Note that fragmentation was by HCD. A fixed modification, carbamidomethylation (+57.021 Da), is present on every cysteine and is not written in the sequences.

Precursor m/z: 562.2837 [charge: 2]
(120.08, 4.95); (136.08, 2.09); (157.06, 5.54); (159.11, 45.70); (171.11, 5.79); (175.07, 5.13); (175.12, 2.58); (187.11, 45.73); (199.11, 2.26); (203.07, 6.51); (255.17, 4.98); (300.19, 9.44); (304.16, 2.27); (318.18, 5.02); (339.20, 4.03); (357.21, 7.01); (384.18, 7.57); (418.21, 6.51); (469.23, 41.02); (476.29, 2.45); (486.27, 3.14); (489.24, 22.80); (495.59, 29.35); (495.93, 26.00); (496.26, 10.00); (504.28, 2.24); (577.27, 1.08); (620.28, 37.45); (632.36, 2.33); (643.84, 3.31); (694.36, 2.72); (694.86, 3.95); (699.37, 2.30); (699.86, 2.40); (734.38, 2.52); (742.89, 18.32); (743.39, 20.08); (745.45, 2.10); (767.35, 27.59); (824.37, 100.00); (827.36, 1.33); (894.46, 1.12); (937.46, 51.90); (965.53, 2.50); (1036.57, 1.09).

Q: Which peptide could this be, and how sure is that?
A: SVIGFMANER, 99%

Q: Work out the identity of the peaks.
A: 824.37 = y7; 937.46 = y8; 187.11 = b2; 159.11 = a2; 469.23 = y8++; 620.28 = y5; 767.35 = y6; 489.24 = y4; 300.19 = b3; 384.18 = y6++; 357.21 = b4; 418.21 = y3; 171.11 = int(IG); 318.18 = int(IGF); 120.08 = F immonium; 339.20 = b4-H2O; 486.27 = b5-H2O; 175.12 = y1; 476.29 = a5; 304.16 = y2; 504.28 = b5